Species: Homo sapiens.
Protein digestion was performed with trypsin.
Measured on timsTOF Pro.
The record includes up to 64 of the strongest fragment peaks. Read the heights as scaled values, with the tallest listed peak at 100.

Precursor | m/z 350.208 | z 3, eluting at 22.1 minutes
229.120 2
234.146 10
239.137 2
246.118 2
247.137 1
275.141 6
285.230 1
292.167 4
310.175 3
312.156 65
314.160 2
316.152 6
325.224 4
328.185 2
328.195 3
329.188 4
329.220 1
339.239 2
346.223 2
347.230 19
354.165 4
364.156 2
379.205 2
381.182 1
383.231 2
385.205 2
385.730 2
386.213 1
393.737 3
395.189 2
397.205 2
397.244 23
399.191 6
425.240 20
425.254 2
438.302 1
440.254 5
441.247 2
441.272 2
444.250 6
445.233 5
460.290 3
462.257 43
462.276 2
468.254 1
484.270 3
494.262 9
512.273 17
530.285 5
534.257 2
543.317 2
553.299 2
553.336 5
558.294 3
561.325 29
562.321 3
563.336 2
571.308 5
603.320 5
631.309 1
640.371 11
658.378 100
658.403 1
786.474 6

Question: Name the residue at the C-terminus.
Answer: Residue: lysine (K).

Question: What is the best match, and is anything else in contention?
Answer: VYKPVDLSK (very strong)

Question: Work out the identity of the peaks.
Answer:
y6 658.378
int PVD 312.156
y4 462.257
y5 561.325
int PVDL 425.240
y3 347.230
int PVDLS 512.273
y6-H2O 640.371
y2 234.146
y7 786.474
y4-H2O 444.250
int DLS 316.152
int KPVD 440.254
y4-NH3 445.233
int YK 292.167
int KPV 325.224
y7 2+ 393.737
y5-H2O 543.317
int DL 229.120
int VDL 328.185
y3-H2O 329.220